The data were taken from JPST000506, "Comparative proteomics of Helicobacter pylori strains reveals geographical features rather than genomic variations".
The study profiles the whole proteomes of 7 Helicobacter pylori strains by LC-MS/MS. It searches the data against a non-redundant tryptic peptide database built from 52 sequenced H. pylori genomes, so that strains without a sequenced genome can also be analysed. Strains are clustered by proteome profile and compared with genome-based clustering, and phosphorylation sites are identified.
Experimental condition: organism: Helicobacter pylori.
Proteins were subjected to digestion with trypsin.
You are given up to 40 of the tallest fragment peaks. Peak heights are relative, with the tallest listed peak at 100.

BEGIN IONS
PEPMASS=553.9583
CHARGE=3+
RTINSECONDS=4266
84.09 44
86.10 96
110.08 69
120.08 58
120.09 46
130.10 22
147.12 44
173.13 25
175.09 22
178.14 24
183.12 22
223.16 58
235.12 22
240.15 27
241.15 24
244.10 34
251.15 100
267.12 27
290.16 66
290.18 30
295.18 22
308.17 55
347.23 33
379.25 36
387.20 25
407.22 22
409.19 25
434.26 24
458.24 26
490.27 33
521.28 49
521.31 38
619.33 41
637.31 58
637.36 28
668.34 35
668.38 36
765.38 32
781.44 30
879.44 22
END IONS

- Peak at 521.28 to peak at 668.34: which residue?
  The two peaks differ by 147.06; this matches phenylalanine (F), residue mass 147.07.

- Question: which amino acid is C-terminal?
  K, lysine.

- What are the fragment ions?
  m/z 147.12: y1
m/z 223.16: a2
m/z 251.15: b2
m/z 290.16: b3-H2O
m/z 308.17: b3
m/z 347.23: y3
m/z 407.22: b4
m/z 434.26: y4
m/z 490.27: b5-H2O
m/z 521.28: y5
m/z 619.33: b6-H2O
m/z 637.31: b6
m/z 668.34: y6
m/z 765.38: b8
m/z 781.44: y7
m/z 879.44: b9

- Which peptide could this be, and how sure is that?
  - HLGVTEAGNLFSSSIK	secure, 99%

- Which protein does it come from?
  4-hydroxy-3-methylbut-2-en-1-yl diphosphate synthase (flavodoxin) (ispG, O25342, Helicobacter pylori), residues 198 to 213.

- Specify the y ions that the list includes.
  y1, y3, y4, y5, y6 and y7.

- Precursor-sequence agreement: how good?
  From the calculated m/z, 553.9615, an error of -5.8 ppm follows.